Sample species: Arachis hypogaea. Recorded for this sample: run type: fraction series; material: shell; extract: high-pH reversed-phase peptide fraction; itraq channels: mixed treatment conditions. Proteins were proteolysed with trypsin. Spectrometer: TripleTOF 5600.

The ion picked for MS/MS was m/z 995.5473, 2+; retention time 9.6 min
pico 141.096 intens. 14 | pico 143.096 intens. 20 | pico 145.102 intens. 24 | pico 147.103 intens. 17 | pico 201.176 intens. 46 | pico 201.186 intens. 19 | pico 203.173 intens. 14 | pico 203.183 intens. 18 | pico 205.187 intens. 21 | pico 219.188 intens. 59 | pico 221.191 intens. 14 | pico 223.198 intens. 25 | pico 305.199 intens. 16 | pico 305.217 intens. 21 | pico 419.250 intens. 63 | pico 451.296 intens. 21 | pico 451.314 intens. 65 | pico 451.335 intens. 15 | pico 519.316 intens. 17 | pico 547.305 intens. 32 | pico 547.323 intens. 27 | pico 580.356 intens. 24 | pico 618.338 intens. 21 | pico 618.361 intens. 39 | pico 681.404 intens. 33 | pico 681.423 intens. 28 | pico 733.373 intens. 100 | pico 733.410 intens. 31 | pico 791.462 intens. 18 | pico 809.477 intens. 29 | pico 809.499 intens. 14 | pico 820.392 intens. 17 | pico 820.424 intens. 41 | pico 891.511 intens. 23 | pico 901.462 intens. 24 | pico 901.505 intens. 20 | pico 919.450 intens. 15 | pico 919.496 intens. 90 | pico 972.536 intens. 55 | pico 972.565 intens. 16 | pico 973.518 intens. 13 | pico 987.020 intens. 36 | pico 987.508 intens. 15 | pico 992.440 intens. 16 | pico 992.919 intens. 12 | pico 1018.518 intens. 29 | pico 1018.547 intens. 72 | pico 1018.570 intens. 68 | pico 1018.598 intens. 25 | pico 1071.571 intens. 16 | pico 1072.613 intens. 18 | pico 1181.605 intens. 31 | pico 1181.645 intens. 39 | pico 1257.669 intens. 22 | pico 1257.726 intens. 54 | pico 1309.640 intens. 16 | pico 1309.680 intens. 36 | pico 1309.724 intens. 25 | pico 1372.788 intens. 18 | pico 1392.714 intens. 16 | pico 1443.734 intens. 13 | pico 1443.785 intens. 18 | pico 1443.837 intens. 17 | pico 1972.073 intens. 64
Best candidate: (itraq8)-NQADSVVYQTEK(itraq8) (0.99)
PTMs: an iTRAQ 8-plex tag on the N-terminus and an iTRAQ 8-plex tag on K12 | Error: +8.6 ppm | Residues the ladder does not order: none
Labelled peaks:
- intact tag, 305.217
- b1, 419.250
- y1, 451.314
- a2, 519.316
- b2, 547.323
- y2, 580.356
- b3, 618.361
- y3, 681.404
- b4, 733.373
- y4-H2O, 791.462
- y4, 809.477
- b5, 820.424
- b6-H2O, 901.462
- b6, 919.496
- y5, 972.536
- p-NH3++, 987.020
- b7, 1018.547
- b8, 1181.605
- y8, 1257.726
- b9, 1309.680
- b10-H2O, 1392.714
- y10, 1443.785